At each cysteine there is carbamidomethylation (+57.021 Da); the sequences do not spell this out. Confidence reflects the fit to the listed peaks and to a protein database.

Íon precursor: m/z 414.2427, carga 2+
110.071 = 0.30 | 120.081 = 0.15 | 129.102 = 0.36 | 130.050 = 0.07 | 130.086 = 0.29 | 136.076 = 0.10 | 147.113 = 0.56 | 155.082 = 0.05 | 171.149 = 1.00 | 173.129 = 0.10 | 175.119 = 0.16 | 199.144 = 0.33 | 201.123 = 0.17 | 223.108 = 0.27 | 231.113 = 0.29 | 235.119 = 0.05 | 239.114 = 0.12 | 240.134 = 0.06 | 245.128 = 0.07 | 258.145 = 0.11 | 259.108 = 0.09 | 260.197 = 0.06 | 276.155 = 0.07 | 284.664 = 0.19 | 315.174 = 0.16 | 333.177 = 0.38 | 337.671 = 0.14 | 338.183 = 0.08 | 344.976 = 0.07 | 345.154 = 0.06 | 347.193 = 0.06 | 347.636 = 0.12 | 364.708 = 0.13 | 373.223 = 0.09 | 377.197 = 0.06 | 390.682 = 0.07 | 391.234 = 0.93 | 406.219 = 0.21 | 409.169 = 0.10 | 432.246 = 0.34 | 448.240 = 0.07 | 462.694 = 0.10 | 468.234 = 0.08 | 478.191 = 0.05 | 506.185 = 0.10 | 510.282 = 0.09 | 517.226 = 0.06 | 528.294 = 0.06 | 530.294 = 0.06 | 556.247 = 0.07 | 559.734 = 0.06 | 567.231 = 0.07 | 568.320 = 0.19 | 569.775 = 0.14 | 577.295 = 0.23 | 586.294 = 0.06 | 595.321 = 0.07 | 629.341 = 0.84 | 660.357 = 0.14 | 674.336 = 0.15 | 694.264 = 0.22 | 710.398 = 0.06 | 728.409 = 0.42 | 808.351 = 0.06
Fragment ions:
ion	m/z
y1	147.113
y3	391.234
y4	528.294
y5	629.341
y5²⁺	315.174
y6	728.409
y6²⁺	364.708
b2	199.144
y1-H2O	129.102
y1-NH3	130.086
y3-H2O	373.223
y4-H2O	510.282
y6-H2O	710.398
a2	171.149
internal VT-CO	173.129
internal VT	201.123
internal HP	235.119
internal TH	239.114
internal PF	245.128
internal VTH	338.183
H immonium	110.071
F immonium	120.081
Proposed sequence: VVTHPFK - confident, 99%
Mods: none; Molecular formula: C40H62N10O9; Error: +0.9 ppm; Share of listed intensity explained: 55%; Bonds covered: 5 of 6; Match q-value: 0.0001; Source protein: NADPH oxidase 2 (CYBB, P04839); Location: 300-306; Neutral mass: 826.471 Da; Order not shown by the fragments: P5-F6

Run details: The biological source of the sample is Homo sapiens. Conditions of this sample: material: PBMC-derived macrophages; treatment: untreated; time: 48 h; medium: RPMI-1640 with 5% human serum and M-CSF. Proteins were proteolysed with trypsin. Fragmentation by HCD; spectra measured on Orbitrap Exploris 480.